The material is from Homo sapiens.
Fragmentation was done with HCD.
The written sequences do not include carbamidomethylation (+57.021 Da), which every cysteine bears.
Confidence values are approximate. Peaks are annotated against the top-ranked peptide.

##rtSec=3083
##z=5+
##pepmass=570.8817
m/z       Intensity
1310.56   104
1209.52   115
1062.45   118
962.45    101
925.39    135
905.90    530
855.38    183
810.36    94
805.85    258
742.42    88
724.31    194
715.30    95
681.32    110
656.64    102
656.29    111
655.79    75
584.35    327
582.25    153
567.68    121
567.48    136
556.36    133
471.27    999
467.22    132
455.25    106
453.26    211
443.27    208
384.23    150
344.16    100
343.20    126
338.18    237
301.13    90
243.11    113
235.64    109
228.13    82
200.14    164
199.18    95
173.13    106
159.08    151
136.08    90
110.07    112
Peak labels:
110.07  imm. H
136.08  imm. Y
159.08  internal-TG
200.14  internal-IN-CO
228.13  internal-IN
243.11  internal-GAN
301.13  internal-YH
338.18  y2
343.20  b6++
344.16  internal-TGAN
384.23  b3
443.27  a4
453.26  b4-H2O
455.25  b9-H2O++
467.22  y3
471.27  b4
556.36  a5
567.48  precursor-NH3^5
567.68  precursor-NH3^5 M+1
582.25  y4
584.35  b5
655.79  y10++
681.32  y5
715.30  y11-H2O++
724.31  y11++
742.42  b7
805.85  y12++
810.36  y6
855.38  y13++
905.90  y14++
925.39  y7
962.45  y15++
1062.45  y8
1209.52  y9
1310.56  y10
Assignment: RINSLTGANITVYHTFHDEVDEYR
Reliability: near certain
Formula: C125H188N36O41; Mass error: -0.4 ppm; Source protein: DNA-dependent metalloprotease SPRTN (SPRTN, Q9H040); Taxon: Homo sapiens; Order taken from the database: R1-N3, A8-N9, Y23-R24